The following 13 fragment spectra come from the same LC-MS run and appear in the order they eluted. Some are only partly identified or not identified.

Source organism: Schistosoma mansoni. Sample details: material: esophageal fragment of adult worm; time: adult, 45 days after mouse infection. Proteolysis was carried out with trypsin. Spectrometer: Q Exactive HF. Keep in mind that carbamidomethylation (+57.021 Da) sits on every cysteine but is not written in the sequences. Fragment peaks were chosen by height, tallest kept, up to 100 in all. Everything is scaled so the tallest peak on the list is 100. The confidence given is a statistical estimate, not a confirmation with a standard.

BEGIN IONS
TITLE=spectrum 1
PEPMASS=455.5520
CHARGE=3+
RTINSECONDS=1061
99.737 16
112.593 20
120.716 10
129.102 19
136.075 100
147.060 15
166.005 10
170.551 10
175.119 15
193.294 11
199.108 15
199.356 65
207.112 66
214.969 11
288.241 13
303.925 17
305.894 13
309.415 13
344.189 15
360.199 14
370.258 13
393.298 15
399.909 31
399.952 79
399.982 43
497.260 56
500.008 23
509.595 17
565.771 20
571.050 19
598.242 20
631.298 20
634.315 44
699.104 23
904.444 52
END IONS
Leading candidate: YAPEGNVHHQGR
Match probability: 0.99
Modifications: none
Peak identities:
175.119	y1
360.199	y3
497.260	y4
634.315	y5
904.444	y8
565.771	y10^2
207.112	a2
136.075	immonium Y

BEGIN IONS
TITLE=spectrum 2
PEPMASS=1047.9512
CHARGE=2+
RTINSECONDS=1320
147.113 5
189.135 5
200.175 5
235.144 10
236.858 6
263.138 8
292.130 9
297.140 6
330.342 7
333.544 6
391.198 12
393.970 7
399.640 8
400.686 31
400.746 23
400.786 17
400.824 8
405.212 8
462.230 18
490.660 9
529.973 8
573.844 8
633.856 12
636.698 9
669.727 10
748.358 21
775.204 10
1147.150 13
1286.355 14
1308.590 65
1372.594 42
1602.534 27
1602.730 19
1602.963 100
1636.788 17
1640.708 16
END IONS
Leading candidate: VYQAGGM(ox)PGGM(ox)HEASGAGGGSGK
Match probability: 0.90
Modifications: oxidation on M7 and oxidation on M11
Peak identities:
147.113	y1
405.212	y5
748.358	y10
1372.594	y16
263.138	b2
391.198	b3
1308.590	y16-CH4SO
1640.708	y20-CH4SO
235.144	a2

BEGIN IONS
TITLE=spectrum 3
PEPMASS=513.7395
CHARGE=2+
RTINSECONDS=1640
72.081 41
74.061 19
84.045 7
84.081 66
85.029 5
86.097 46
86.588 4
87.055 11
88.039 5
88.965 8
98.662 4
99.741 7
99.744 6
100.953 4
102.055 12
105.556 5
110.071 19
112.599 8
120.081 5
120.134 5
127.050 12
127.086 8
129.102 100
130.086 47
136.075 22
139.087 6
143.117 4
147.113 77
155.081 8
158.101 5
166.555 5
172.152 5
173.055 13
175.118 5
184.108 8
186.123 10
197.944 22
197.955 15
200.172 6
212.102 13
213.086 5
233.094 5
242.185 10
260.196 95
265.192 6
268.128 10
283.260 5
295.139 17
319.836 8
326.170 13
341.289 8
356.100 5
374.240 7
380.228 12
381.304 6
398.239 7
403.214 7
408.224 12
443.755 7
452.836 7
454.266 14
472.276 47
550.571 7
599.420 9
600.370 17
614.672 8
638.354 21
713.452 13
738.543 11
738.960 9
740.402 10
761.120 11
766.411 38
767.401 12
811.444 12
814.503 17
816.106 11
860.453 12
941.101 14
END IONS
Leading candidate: GDSETYNLK
Match probability: 0.99
Modifications: none
Peak identities:
147.113	y1
260.196	y2
374.240	y3
638.354	y5
767.401	y6
173.055	b2
129.102	y1-H2O
130.086	y1-NH3
242.185	y2-H2O
74.061	immonium T
84.045	immonium E-H2O
84.081	immonium K-NH3
86.097	immonium L/I
87.055	immonium N
88.039	immonium D
102.055	immonium E
136.075	immonium Y

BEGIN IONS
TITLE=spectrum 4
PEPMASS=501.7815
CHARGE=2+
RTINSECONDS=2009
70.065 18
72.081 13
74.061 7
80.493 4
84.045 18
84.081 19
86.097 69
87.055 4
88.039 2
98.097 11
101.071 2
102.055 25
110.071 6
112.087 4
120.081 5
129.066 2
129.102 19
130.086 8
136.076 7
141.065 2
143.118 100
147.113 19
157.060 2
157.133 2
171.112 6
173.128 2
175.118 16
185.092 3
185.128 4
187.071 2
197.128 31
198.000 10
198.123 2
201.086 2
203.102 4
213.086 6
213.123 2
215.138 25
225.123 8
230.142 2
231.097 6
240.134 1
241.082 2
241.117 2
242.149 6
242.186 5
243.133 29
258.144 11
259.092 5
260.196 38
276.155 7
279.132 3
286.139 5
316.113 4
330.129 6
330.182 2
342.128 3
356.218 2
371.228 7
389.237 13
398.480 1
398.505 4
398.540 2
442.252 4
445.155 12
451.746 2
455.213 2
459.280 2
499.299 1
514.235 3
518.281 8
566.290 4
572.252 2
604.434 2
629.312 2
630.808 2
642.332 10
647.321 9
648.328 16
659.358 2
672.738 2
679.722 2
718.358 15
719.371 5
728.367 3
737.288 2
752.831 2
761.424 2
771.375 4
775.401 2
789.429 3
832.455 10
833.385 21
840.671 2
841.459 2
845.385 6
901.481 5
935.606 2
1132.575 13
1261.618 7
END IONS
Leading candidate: AVAISTAVDR
Match probability: 0.50
Other contenders: TQRIVEEK [0.10]
More than one peptide fits the precursor and some of the fragments.
Peak identities under the best match:
175.118	y1
648.328	y6
832.455	y8
171.112	b2
242.149	b3
143.118	a2
286.139	int AVD
371.228	int VAIS
72.081	immonium V
74.061	immonium T
86.097	immonium L/I
88.039	immonium D
112.087	immonium R-NH3

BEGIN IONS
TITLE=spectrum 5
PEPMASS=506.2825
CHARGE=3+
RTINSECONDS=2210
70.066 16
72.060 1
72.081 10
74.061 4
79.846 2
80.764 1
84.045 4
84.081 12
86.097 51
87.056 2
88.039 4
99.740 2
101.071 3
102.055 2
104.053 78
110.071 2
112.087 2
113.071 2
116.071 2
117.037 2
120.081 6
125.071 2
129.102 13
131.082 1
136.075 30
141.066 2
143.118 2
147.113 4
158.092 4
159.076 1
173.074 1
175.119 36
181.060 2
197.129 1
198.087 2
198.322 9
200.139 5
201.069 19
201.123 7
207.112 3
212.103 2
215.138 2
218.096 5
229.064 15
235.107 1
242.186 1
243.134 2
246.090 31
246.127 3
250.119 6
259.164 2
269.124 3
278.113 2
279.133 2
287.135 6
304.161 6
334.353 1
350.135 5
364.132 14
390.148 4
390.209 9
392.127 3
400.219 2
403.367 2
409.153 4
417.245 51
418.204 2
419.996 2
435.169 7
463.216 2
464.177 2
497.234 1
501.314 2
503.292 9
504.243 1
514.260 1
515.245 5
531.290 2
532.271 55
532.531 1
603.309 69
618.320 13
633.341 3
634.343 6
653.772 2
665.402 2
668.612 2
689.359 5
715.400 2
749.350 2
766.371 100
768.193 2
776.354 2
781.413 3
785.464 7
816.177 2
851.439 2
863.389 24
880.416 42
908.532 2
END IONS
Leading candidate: KKLETDLADISQR
Match probability: 0.99
Modifications: none
Peak identities:
175.119	y1
390.209	y3
503.292	y4
618.320	y5
689.359	y6
129.102	b2^2
715.400	b6
158.092	y1-NH3
74.061	immonium T
84.045	immonium E-H2O
84.081	immonium K-NH3
86.097	immonium L/I
88.039	immonium D
101.071	immonium Q
102.055	immonium E
112.087	immonium R-NH3
Likely interfering peptide: MNYADIER, charge 2, m/z 506.23; its peaks: b2 246.090, y2 304.161, b3 409.153, y3 417.245, y4 532.271, y5 603.309, y6 766.371, y7 880.416

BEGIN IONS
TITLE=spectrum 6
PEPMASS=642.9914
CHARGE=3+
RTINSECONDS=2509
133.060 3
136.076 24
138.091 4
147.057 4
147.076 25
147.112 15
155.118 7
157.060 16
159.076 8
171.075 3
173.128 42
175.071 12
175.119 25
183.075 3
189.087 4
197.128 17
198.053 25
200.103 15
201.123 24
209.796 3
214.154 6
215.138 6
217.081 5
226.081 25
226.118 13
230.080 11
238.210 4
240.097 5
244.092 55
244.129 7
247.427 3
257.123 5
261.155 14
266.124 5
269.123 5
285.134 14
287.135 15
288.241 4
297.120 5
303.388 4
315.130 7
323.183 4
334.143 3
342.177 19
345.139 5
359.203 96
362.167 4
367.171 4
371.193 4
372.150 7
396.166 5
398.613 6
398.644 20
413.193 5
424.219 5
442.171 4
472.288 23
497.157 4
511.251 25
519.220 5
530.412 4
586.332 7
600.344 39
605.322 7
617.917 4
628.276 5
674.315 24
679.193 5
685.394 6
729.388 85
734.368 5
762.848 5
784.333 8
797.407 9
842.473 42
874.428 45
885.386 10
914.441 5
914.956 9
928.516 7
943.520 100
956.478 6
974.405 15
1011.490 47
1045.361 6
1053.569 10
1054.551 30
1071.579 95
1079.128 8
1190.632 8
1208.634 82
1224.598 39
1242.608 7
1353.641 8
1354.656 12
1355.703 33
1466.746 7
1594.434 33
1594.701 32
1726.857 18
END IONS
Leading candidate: VTDQQFHQTIEQIPSR
Match probability: 0.99
Modifications: none
Peak identities:
175.119	y1
359.203	y3
472.288	y4
600.344	y5
729.388	y6
842.473	y7
943.520	y8
1071.579	y9
1208.634	y10
1355.703	y11
1726.857	y14
201.123	b2
342.177	y3-NH3
1053.569	y9-H2O
1054.551	y9-NH3
1190.632	y10-H2O
1466.746	y12-NH3
797.407	y13-H2O^2
173.128	a2
189.087	int TD-CO
197.128	int TI-H2O
215.138	int TI
217.081	int TD
244.092	int DQ
257.123	int QQ
266.124	int HQ
285.134	int FH
345.139	int TDQ
367.171	int HQT
371.193	int IEQ
372.150	int DQQ
413.193	int QFH
519.220	int DQQF

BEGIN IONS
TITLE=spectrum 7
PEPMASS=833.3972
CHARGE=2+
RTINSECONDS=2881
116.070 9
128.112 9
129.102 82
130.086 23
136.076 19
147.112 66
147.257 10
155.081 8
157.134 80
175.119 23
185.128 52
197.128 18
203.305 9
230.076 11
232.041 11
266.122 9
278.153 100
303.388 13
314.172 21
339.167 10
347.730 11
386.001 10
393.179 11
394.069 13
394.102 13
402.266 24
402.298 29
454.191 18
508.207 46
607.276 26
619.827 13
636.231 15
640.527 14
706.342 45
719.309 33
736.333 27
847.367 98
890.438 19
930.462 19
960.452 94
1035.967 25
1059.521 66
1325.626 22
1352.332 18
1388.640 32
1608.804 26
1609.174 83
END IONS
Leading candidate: (pyro)-QINDQHQIVVDDMK
Match probability: 0.99
Modifications: cyclisation to pyroglutamate on the N-terminus
Peak identities:
147.112	y1
278.153	y2
393.179	y3
508.207	y4
607.276	y5
706.342	y6
339.167	b3
454.191	b4
719.309	b6
847.367	b7
960.452	b8
1059.521	b9
1388.640	b12
129.102	y1-H2O
130.086	y1-NH3
930.462	y8-NH3
197.128	a2
230.076	int ND
266.122	int QH
314.172	int VVD

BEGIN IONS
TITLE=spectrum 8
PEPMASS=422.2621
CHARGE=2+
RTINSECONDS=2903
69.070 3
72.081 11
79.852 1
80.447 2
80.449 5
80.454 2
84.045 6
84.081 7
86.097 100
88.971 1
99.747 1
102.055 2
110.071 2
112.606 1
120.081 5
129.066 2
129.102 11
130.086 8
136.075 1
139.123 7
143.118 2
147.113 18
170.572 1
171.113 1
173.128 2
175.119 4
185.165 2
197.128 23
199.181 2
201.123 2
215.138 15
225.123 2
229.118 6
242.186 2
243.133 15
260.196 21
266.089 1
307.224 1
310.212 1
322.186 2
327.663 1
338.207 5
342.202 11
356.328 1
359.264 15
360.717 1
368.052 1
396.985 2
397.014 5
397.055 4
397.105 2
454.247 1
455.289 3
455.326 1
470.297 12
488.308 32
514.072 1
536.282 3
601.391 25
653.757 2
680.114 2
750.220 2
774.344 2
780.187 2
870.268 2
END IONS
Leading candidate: ELIEVLK
Match probability: 0.98
Modifications: none
Peak identities:
147.113	y1
260.196	y2
359.264	y3
488.308	y4
601.391	y5
243.133	b2
129.102	y1-H2O
130.086	y1-NH3
242.186	y2-H2O
470.297	y4-H2O
225.123	b2-H2O
338.207	b3-H2O
102.055	a1
215.138	a2
201.123	int EV-CO
229.118	int EV
342.202	int IEV
455.289	int LIEV
72.081	immonium V
84.045	immonium E-H2O
84.081	immonium K-NH3
86.097	immonium L/I

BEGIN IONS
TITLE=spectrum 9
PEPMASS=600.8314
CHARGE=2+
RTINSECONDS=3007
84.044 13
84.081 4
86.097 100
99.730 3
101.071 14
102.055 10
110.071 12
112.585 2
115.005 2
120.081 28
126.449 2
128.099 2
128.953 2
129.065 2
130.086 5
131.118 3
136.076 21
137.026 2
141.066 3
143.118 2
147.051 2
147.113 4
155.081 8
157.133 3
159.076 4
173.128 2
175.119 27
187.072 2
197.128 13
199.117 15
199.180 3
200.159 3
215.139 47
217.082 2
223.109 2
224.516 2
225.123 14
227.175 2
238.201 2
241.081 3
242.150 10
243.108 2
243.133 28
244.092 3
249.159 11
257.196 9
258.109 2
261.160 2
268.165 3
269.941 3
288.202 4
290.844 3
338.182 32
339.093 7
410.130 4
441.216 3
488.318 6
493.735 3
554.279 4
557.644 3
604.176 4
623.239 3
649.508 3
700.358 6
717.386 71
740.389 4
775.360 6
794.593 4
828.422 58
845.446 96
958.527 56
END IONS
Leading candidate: ELLQDNSLIR
Match probability: 0.99
Modifications: none
Peak identities:
175.119	y1
288.202	y2
488.318	y4
717.386	y6
845.446	y7
958.527	y8
243.133	b2
700.358	y6-NH3
828.422	y7-NH3
225.123	b2-H2O
102.055	a1
215.139	a2
199.180	int LL-CO
227.175	int LL
242.150	int LQ
244.092	int QD
84.044	immonium E-H2O
86.097	immonium L/I
101.071	immonium Q

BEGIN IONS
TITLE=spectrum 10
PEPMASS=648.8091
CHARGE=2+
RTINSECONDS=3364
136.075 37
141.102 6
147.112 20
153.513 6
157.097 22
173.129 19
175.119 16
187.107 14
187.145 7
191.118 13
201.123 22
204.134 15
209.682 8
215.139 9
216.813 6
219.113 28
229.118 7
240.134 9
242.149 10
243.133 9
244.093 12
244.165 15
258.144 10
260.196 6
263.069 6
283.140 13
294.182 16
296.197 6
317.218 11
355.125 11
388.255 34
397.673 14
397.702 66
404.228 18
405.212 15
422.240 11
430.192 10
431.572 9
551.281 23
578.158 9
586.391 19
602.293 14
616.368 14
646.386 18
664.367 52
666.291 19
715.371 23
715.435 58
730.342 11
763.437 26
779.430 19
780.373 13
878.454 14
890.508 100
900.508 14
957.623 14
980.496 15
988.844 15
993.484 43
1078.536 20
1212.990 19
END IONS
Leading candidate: GVM(ox)DDVLEQFK
Match probability: 0.99
Modifications: oxidation on M3
Peak identities:
147.112	y1
294.182	y2
422.240	y3
551.281	y4
664.367	y5
763.437	y6
878.454	y7
993.484	y8
157.097	b2
404.228	y3-H2O
405.212	y3-NH3
240.134	b3-CH4SO

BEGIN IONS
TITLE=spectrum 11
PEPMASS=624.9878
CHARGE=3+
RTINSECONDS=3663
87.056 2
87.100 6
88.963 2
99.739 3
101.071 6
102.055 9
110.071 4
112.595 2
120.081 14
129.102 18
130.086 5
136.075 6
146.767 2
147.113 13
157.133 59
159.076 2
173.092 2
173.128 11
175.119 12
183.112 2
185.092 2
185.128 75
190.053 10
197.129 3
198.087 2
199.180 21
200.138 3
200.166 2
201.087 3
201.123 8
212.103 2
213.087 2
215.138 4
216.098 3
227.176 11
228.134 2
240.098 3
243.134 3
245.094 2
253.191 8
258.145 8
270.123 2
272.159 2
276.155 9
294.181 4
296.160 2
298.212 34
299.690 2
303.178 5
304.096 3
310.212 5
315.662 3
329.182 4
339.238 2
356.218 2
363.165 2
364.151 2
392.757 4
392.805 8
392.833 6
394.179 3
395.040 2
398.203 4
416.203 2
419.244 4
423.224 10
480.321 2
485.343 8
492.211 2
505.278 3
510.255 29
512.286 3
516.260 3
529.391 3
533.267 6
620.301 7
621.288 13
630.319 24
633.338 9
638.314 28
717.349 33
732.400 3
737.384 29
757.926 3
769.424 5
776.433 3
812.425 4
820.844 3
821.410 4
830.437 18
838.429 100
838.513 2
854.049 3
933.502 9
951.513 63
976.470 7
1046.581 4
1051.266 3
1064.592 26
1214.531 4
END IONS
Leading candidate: EALELTESGLLSPTEQR
Match probability: 0.90
Modifications: none
Peak identities:
175.119	y1
303.178	y2
533.267	y4
630.319	y5
315.662	y5^2
717.349	y6
830.437	y7
201.087	b2
812.425	y7-H2O
296.160	b3-H2O
102.055	a1
173.092	a2
101.071	immonium Q
Likely interfering peptide: ALLLTVQSFEK, charge 2, m/z 624.86; its peaks: y1 147.113, b2 185.128, y2 276.155, b3 298.212, y3 423.224, y4 510.255, y5 638.314, y6 737.384, y7 838.429, y8 951.513, y9 1064.592

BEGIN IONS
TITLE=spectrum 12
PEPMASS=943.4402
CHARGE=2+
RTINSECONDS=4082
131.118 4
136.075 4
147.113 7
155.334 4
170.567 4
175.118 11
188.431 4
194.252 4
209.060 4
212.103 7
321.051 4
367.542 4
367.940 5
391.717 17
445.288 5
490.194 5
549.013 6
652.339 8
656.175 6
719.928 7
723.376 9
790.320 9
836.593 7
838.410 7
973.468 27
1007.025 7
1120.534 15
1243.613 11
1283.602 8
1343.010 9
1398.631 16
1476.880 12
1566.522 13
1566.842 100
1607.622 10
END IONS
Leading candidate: LPNYDYFSYGTNYLR
Match probability: 0.90
Modifications: none
Peak identities:
175.118	y1
723.376	y6
973.468	y8
1120.534	y9
1283.602	y10
1398.631	y11
490.194	int PNYD
136.075	immonium Y

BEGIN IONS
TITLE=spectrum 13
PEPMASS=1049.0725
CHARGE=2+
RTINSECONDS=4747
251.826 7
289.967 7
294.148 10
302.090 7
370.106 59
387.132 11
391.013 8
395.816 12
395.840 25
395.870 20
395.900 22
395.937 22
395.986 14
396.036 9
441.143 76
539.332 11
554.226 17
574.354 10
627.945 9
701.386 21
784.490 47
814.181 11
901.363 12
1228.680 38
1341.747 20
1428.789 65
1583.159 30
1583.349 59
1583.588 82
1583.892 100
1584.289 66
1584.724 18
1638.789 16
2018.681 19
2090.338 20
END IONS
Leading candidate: VIQGDGVSLESLDPILNSIK
Match probability: 0.90
Modifications: none
Peak identities:
574.354	y5
784.490	y7
1228.680	y11
1341.747	y12
1428.789	y13